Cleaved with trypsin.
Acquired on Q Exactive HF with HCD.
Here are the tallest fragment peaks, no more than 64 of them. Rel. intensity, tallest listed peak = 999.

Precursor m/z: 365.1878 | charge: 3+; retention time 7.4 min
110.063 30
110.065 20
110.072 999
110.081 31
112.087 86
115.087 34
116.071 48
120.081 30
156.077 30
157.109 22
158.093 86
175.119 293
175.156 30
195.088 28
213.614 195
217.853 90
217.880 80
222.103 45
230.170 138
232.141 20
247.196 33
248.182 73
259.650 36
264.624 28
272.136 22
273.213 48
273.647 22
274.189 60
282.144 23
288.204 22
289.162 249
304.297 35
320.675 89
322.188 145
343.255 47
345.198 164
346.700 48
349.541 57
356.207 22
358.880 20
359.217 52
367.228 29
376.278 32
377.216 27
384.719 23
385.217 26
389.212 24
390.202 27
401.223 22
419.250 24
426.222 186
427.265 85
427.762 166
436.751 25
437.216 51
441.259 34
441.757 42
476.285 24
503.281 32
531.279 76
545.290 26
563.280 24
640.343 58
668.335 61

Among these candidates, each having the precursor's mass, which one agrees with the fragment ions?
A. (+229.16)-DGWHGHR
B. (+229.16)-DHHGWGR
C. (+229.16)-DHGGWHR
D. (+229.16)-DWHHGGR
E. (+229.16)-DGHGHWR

(+229.16)-DWHHGGR, labeled D. The matched b and y ions number 2 for A, 3 for B, 2 for C, 10 for D and 2 for E.

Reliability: 0.99
Labelled peaks:
110.072 → H immonium
112.087 → R-NH3 immonium
157.109 → y1-H2O
158.093 → y1-NH3
175.119 → y1
195.088 → internal-HG
213.614 → y4^2
230.170 → intact tag
232.141 → y2
272.136 → y3-NH3
282.144 → y5^2
289.162 → y3
345.198 → b1
426.222 → y4
503.281 → a2
531.279 → b2
563.280 → y5
640.343 → a3
668.335 → b3